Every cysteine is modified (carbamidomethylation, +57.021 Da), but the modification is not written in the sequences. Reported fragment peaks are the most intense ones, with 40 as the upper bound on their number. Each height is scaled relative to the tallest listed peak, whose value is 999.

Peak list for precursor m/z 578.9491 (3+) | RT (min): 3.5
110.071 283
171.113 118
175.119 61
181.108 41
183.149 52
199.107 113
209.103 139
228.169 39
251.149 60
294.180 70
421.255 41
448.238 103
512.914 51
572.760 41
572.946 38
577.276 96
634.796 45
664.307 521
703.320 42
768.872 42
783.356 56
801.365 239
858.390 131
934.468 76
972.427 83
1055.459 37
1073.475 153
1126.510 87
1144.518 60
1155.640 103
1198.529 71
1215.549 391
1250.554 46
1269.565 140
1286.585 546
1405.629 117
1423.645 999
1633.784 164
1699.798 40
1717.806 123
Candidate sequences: {"TPIHAAATNGHSECLR": "99%"}
Monoisotopic mass: 1733.8268 Da
Precursor mass error: -0.7 ppm
Share of listed intensity explained: 92%
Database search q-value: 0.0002
Stretches of unproven order: C14-L15
Peak labels:
110.071 283 imm. H
171.113 118 a2
175.119 61 y1
181.108 41 internal HA-CO
183.149 52 unassigned
199.107 113 b2
209.103 139 internal HA
228.169 39 unassigned
251.149 60 internal IH
294.180 70 b3-H2O
421.255 41 unassigned
448.238 103 y3
512.914 51 y14+++
572.760 41 y10++
572.946 38 precursor-H2O+++
577.276 96 y4
634.796 45 y12-H2O++
664.307 521 y5
703.320 42 y13-H2O++
768.872 42 y14++
783.356 56 y6-H2O
801.365 239 y6
858.390 131 y7
934.468 76 b10
972.427 83 y8
1055.459 37 y9-H2O
1073.475 153 y9
1126.510 87 y10-H2O
1144.518 60 y10
1155.640 103 unassigned
1198.529 71 y11-NH3
1215.549 391 y11
1250.554 46 unassigned
1269.565 140 y12-NH3
1286.585 546 y12
1405.629 117 y13-H2O
1423.645 999 y13
1633.784 164 y15
1699.798 40 unassigned
1717.806 123 unassigned

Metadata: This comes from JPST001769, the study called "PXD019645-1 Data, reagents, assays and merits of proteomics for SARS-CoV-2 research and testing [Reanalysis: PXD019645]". Peptides were produced with trypsin as the protease. Run on Orbitrap Fusion Lumos.